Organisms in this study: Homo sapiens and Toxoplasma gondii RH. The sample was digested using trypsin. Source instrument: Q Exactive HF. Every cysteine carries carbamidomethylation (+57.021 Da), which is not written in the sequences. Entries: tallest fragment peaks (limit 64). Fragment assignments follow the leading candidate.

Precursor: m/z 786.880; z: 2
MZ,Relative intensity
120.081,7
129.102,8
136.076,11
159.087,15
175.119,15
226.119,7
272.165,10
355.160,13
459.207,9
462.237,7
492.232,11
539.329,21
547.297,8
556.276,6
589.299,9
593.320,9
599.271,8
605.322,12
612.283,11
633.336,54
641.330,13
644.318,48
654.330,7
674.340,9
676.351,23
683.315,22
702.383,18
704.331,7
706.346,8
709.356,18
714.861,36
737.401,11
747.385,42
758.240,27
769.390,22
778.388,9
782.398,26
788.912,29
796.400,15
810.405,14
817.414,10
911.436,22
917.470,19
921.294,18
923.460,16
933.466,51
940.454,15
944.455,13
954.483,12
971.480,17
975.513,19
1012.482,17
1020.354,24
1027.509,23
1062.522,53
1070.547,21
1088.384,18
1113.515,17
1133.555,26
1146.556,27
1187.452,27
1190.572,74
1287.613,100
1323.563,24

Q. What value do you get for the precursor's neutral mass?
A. 1571.745 Da, i.e. (m/z − 1.00728) × 2.

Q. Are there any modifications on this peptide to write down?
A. Nope.

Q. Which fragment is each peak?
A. 492.232 is y4 | 605.322 is y5 | 676.351 is y6 | 747.385 is y7 | 933.466 is y8 | 1062.522 is y9 | 1133.555 is y10 | 1190.572 is y11 | 1287.613 is y12 | 644.318 is y12++ | 129.102 is y1-H2O | 226.119 is int(PGA) | 355.160 is int(PGAE) | 459.207 is int(IDET) | 612.283 is int(PGAEWA)

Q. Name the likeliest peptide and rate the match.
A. DAVPGAEWAAIDETK
Posterior probability: 99%